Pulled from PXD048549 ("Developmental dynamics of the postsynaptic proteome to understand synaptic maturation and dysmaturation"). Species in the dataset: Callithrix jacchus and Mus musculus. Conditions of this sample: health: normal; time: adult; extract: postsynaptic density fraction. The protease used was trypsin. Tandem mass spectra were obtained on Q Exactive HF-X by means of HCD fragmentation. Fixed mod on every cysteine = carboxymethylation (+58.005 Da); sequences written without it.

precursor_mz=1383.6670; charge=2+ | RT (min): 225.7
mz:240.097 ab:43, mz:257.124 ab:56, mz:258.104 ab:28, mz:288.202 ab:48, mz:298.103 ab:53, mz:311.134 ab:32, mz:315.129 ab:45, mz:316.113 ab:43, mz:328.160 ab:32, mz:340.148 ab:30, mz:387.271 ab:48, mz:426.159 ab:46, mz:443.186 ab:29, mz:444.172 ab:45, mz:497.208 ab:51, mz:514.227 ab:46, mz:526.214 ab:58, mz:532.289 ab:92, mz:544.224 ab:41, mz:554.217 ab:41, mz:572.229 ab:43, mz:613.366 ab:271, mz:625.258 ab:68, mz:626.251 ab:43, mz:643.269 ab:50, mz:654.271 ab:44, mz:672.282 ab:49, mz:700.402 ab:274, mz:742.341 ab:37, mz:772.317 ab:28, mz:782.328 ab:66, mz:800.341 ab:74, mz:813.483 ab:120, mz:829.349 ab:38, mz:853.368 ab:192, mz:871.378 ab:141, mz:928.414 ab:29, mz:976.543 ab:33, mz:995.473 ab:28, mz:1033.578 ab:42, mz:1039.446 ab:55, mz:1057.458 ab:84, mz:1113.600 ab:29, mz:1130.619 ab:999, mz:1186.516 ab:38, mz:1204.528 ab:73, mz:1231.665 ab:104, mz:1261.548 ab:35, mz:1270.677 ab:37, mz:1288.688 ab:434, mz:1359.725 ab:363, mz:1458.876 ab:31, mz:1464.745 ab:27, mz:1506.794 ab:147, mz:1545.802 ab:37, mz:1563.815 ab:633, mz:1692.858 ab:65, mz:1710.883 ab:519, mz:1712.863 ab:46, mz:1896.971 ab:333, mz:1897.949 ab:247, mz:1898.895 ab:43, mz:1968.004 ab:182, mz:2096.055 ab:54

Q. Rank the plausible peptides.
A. EVQGEQQAWFGFAGTPGYLSPEVLR (fairly confident)

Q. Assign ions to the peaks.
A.
m/z 1130.62: y10
m/z 1563.82: y15
m/z 1710.88: y16
m/z 1288.69: y12
m/z 1359.73: y13
m/z 1896.97: y17
m/z 700.40: y6
m/z 613.37: y5
m/z 853.37: b8-NH3
m/z 1968.00: y18
m/z 1506.79: y14
m/z 813.48: y7
m/z 1231.67: y11
m/z 782.33: b7-NH3
m/z 1692.86: y16-H2O
m/z 526.21: b5-NH3
m/z 257.12: internal QQ
m/z 1039.45: b9-NH3
m/z 2096.06: y19
m/z 288.20: y2
m/z 387.27: y3
m/z 315.13: internal QGE
m/z 654.27: b6-NH3
m/z 1186.52: b10-NH3
m/z 1545.80: y15-H2O
m/z 1270.68: y12-H2O
m/z 976.54: y8
m/z 328.16: internal QQA
m/z 340.15: b3-NH3
m/z 443.19: internal QGEQ
m/z 1113.60: y10-NH3

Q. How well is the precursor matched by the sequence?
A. Against the calculated m/z of 1383.6797, the error is -9.2 ppm.

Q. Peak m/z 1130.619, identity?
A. The ion y10 accounts for m/z 1130.619: the last 10 residues (PGYLSPEVLR), charge 1+.

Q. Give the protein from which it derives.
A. Calcium/calmodulin-dependent protein kinase type II subunit gamma (Camk2g, Q923T9, Mus musculus), residues 163 to 187; number of other genes with the same peptide: 1.